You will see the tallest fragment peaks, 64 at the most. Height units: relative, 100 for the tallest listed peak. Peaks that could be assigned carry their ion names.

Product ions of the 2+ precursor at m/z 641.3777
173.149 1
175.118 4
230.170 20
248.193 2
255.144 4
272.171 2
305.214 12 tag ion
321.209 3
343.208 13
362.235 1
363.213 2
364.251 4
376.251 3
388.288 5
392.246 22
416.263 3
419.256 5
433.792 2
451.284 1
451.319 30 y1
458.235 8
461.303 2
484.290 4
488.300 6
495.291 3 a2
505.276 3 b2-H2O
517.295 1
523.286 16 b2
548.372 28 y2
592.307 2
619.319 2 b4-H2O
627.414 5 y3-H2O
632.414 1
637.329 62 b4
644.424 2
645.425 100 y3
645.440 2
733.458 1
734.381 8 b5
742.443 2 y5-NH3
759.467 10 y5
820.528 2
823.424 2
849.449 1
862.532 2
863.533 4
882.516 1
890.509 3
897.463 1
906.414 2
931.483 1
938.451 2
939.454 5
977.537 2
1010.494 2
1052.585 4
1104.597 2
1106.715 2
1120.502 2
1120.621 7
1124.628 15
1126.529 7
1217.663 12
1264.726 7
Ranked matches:
1) [TMTpro]-M[Oxidation]AGGPPK[TMTpro]	more likely than not, 80%

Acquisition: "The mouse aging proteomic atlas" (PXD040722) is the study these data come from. The sample analysed here came from Mus musculus. Conditions of this sample: strain: C57BL/6J; genotype: wild type; mixed in run: ages 6, 15, 24 and 30 months. Digested with trypsin. The mass spectrometer was Orbitrap Fusion Lumos.